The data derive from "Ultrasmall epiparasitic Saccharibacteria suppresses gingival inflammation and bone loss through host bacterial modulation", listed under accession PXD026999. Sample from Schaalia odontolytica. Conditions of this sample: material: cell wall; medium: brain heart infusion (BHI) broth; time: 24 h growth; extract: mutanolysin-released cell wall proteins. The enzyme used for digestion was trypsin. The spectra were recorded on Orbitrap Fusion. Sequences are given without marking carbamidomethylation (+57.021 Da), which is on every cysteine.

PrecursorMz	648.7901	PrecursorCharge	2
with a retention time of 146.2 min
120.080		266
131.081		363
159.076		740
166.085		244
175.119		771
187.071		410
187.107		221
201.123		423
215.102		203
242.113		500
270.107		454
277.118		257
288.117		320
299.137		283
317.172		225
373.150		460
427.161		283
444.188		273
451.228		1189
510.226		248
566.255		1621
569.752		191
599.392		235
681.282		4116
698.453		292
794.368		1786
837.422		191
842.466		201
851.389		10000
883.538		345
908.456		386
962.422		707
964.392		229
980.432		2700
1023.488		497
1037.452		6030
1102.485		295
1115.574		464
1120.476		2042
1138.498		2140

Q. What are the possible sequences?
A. ASTGEGLDDFER
Confidence: 0.99

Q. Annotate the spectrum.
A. immonium F 120.080, a2 131.081, b2 159.076, y1 175.119, internal GE 187.071, b3-H2O 242.113, internal TGE-H2O 270.107, internal FE 277.118, internal TGE 288.117, b4-H2O 299.137, y3 451.228, y9-H2O^2+ 510.226, y4 566.255, y10^2+ 569.752, y5 681.282, y6 794.368, y7 851.389, y8-H2O 962.422, y8 980.432, y9 1037.452, y10 1138.498